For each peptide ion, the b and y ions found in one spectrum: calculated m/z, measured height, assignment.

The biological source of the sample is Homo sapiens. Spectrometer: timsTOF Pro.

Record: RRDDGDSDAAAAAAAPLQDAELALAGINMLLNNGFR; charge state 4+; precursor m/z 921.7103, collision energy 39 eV
672.300 92 b14^2
707.819 100 b15^2
715.312 81 b6
876.917 60 b18^2
966.504 44 y18^2
1034.470 17 b21^2
1091.012 78 b22^2
1126.531 54 b23^2
1183.073 99 b24^2
1218.591 57 b25^2

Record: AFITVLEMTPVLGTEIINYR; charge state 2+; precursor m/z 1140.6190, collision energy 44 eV
452.225 62 y3
532.313 99 b5
565.309 47 y4
678.393 66 y5
774.440 70 b7
807.436 43 y6
905.480 31 b8
908.484 62 y7
965.505 93 y8
1006.528 100 b9
1274.710 59 y11
1315.733 49 b12
1375.758 94 y12
1602.845 71 b15

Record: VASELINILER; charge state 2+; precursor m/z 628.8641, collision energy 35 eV
417.246 44 y3
500.271 77 b5
530.330 64 y4
644.373 85 y5
757.457 100 y6
870.541 58 y7
999.583 22 y8
1086.615 71 y9

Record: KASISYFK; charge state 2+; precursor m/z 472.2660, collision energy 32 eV
294.181 74 y2
457.245 94 y3
487.287 100 b5
544.277 85 y4
650.351 34 b6
657.361 93 y5
744.393 69 y6
815.430 51 y7

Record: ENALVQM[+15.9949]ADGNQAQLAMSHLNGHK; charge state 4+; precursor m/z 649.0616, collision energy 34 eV
455.236 72 y4
705.379 51 y6
717.867 100 y13^2
792.411 78 y7
923.452 40 y8
988.440 43 b9
994.489 67 y9
1107.573 49 y10

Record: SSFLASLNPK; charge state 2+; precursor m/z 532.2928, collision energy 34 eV
244.166 87 y2
322.140 83 b3
471.293 78 y4
629.362 100 y6
742.446 48 y7
889.514 68 y8

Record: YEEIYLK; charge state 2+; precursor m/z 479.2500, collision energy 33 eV
293.113 100 b2
422.156 79 b3
423.260 24 y3
535.240 19 b4
665.387 43 y5
794.429 21 y6

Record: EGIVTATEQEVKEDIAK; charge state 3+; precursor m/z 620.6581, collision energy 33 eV
300.155 32 b3
331.234 75 y3
575.304 29 y5
594.809 35 y10^2
645.333 100 y11^2
680.851 68 y12^2
703.398 23 y6
731.375 65 y13^2
780.909 79 y14^2
931.509 20 y8
1059.568 27 y9
1289.658 31 y11

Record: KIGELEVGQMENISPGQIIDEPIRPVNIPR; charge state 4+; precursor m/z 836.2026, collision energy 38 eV
428.250 59 b4
477.766 48 b9^2
499.299 21 y4
531.333 57 y9^2
541.334 25 b5
595.854 52 y10^2
607.808 40 b11^2
664.829 25 b12^2
670.377 41 b6
709.909 34 y12^2
721.371 44 b13^2
766.451 48 y13^2
813.414 43 b15^2
841.925 35 b16^2
858.991 25 y15^2
907.518 23 y16^2
951.034 100 y17^2
954.525 12 b9
1064.597 24 y19^2
1085.566 36 b10
1214.609 23 b11
1246.141 4 b23^2
1328.651 12 b12
1528.768 18 b14

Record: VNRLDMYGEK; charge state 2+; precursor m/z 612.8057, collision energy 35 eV
333.177 100 y3
598.331 63 b5
627.281 45 y5
729.371 50 b6
742.308 29 y6
892.435 52 b7
949.456 53 b8

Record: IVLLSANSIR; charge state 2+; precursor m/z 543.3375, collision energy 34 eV
560.315 50 y5
647.347 62 y6
760.431 100 y7
873.515 67 y8
972.584 35 y9

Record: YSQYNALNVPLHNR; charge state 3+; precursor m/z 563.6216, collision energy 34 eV
289.162 75 y2
318.682 62 y5^2
574.320 78 y10^2
636.358 100 y5
727.305 54 b6
735.426 74 y6
849.469 59 y7
962.553 43 y8
1033.590 44 y9
1147.633 52 y10

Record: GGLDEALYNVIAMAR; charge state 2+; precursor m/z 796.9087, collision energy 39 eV
343.161 45 b4
448.234 39 y4
472.204 43 b5
543.241 35 b6
561.318 100 y5
656.325 12 b7
660.386 49 y6
774.429 59 y7
933.431 32 b9
937.492 71 y8
1032.500 10 b10
1050.576 70 y9
1121.614 25 y10
1145.584 63 b11
1250.656 50 y11
1365.683 24 y12

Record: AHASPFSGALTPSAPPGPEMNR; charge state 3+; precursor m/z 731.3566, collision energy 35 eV
367.172 54 b4
400.690 100 y7^2
449.216 91 y8^2
520.762 75 b11^2
576.777 61 y11^2
611.294 38 b6
627.301 85 y12^2
646.298 37 y5
703.319 44 y6
755.347 19 b8
800.372 34 y7
826.384 39 b9
897.425 54 y8
913.449 6 y18^2
939.468 54 b10
968.462 16 y9
1040.516 32 b11
1055.494 42 y10
1152.547 56 y11
1253.594 6 y12